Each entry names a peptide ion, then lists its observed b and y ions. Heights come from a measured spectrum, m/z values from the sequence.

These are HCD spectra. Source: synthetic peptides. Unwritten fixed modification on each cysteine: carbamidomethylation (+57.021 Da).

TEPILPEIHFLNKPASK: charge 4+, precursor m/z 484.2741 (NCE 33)
147.1128[90] y1
201.6210[180] y4^2+
231.0975[589] b2
234.1448[210] y2
305.1819[110] y3
328.1503[20] b3
347.8662[30] y9^3+
379.2320[30] y7^2+
385.5609[40] y10^3+
402.2347[699] y4
441.2344[20] b4
452.7662[70] y8^2+
460.9260[310] y12^3+
498.6207[50] y13^3+
521.2957[280] y9^2+
530.3297[90] y5
568.6663[40] y15^3+
577.8376[190] y10^2+
642.3589[110] y11^2+
644.3726[170] y6
690.8853[999] y12^2+
747.4274[350] y13^2+
757.4567[220] y7
803.9694[60] y14^2+
904.5251[290] y8
1041.5840[170] y9
1154.6681[40] y10
1283.7107[20] y11
1380.7634[20] y12

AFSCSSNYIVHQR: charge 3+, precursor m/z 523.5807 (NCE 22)
219.1128[130] b2
306.1448[30] b3
440.2365[30] y3
508.7672[30] y8^2+
539.3049[40] y4
552.2833[130] y9^2+
632.2986[150] y10^2+
652.3889[10] y5
675.8146[999] y11^2+
749.3488[40] y12^2+

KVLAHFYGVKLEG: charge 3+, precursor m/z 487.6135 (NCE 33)
205.0819[227] y2
228.1707[227] b2
275.1790[590] b5^2+
318.1660[227] y3
341.2547[45] b3
348.7132[136] b6^2+
412.2918[318] b4
430.2449[91] b7^2+
446.2609[590] y4
458.7556[272] b8^2+
508.2898[227] b9^2+
525.2744[636] y9^2+
545.3293[91] y5
549.3508[999] b5
560.7929[227] y10^2+
602.3508[590] y6
617.3350[454] y11^2+
628.8793[45] b11^2+
666.8691[454] y12^2+
696.4191[91] b6
765.4141[545] y7
859.4825[91] b7
912.4825[227] y8
916.5040[182] b8
1015.5724[182] b9

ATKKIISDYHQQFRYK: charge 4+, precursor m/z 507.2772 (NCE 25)
147.1128[160] y1
173.0921[200] b2
215.1446[30] b4^2+
271.6867[60] b5^2+
301.1870[20] b3
310.1761[30] y2
328.2287[200] b6^2+
336.1788[40] y7^3+
371.7447[30] b7^2+
386.5486[40] b10^3+
390.5332[220] y8^3+
429.2582[220] b8^2+
435.2350[260] y6^2+
457.8862[70] y10^3+
466.2773[30] y3
471.9210[80] b12^3+
495.5809[120] y11^3+
503.7645[280] y7^2+
533.2756[60] y12^3+
542.3661[120] b5
572.9775[40] b14^3+
575.9739[200] y13^3+
579.3193[290] b10^2+
585.2961[490] y8^2+
613.3456[210] y4
618.6722[659] y14^3+
627.3320[70] b15^3+
642.8096[210] y9^2+
652.3548[410] y15^3+
686.3256[999] y10^2+
741.4042[100] y5
742.8677[220] y11^2+
799.4097[90] y12^2+
857.5091[70] b8
863.4572[90] y13^2+
869.4628[70] y6

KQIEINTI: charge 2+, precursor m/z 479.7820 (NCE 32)
132.1019[819] y1
233.1496[839] y2
250.1474[30] b4^2+
257.1608[180] b2
347.1925[50] y3
363.7109[40] b6^2+
370.2449[500] b3
414.2347[130] b7^2+
499.2875[999] b4
612.3715[909] b5
726.4145[779] b6
827.4622[300] b7

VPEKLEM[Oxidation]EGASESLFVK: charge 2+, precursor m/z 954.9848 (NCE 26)
147.1128[166] y1
197.1284[52] b2
246.1812[302] y2
326.1711[83] b3
393.2496[364] y3
454.2660[291] b4
506.3337[42] y4
567.3501[333] b5
593.3657[219] y5
696.3926[281] b6
702.3216[83] b13^2+
758.8636[83] b14^2+
792.4029[656] y14^2+
809.4404[156] y7
832.3978[395] b15^2+
843.4280[62] b7
856.9242[260] y15^2+
880.4775[62] y8
881.9320[302] b16^2+
905.4506[999] y16^2+
937.4989[448] y9
972.4706[219] b8
1066.5415[73] y10
1100.5293[94] b10
1213.5769[270] y11
1342.6195[354] y12
1455.7036[208] y13
1516.7200[83] b14

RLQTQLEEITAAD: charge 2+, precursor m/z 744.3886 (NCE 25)
134.0448[67] y1
205.0819[466] y2
276.1190[233] y3
377.1667[366] y4
398.2510[133] b3
435.2456[233] b7^2+
490.2508[67] y5
499.2987[67] b4
499.7669[766] b8^2+
556.3090[533] b9^2+
606.8328[999] b10^2+
627.3573[200] b5
642.3513[166] b11^2+
677.8699[200] b12^2+
740.4413[300] b6
869.4839[466] b7
998.5266[932] b8
1111.6106[733] b9
1212.6583[333] b10
1283.6954[200] b11

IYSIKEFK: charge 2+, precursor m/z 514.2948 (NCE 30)
147.1128[100] y1
277.1547[210] b2
294.1812[130] y2
364.1867[60] b3
376.2211[110] y6^2+
423.2238[100] y3
457.7527[330] y7^2+
551.3188[150] y4
664.4028[110] y5
734.4083[60] b6
751.4349[999] y6
881.4767[30] b7
914.4982[460] y7

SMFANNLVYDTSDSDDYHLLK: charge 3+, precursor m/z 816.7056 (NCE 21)
147.1128[42] y1
219.0798[542] b2
260.1969[53] y2
366.1482[308] b3
373.2809[42] y3
437.1853[117] b4
495.7482[32] y8^2+
510.3398[42] y4
551.2283[32] b5
553.2617[21] y9^2+
596.7776[32] y10^2+
647.3015[85] y11^2+
665.2712[42] b6
673.4032[32] y5
704.8150[96] y12^2+
778.3552[85] b7
786.3466[446] y13^2+
835.8809[500] y14^2+
877.4236[42] b8
892.4229[223] y15^2+
903.4570[32] y7
949.4443[213] y16^2+
990.4891[74] y8
1006.4658[489] y17^2+
1041.9844[659] y18^2+
1105.5160[85] y9
1115.5186[999] y19^2+
1151.5021[11] b20^2+
1192.5481[96] y10
1293.5957[53] y11
1408.6227[85] y12
1571.6860[128] y13
1670.7544[42] y14

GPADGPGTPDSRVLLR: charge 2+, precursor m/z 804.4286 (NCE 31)
175.1190[90] y1
605.8488[30] y11^2+
634.3595[999] y12^2+
691.8730[20] y13^2+
743.4886[100] y6
865.3687[40] b10
955.5684[20] y8
1433.7383[20] b15

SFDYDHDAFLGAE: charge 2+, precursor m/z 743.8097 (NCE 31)
148.0604[999] y1
219.0975[400] y2
235.1077[70] b2
276.1190[190] y3
350.1347[70] b3
389.2031[110] y4
549.7118[20] b9^2+
634.7646[20] b11^2+
670.2831[10] b12^2+
765.2839[70] b6
880.3108[190] b7
951.3479[360] b8
1098.4163[500] b9
1211.5004[190] b10
1252.5117[30] y11
1268.5219[200] b11
1339.5590[60] b12

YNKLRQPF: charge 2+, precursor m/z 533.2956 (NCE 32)
166.0863[280] y1
263.1390[519] y2
278.1135[210] b2
338.2005[30] b5^2+
394.7425[440] y6^2+
402.2298[100] b6^2+
406.2085[50] b3
450.7561[60] b7^2+
451.7640[539] y7^2+
519.2925[90] b4
547.2987[450] y4
660.3828[999] y5
675.3937[170] b5
788.4777[869] y6
803.4523[300] b6
902.5207[270] y7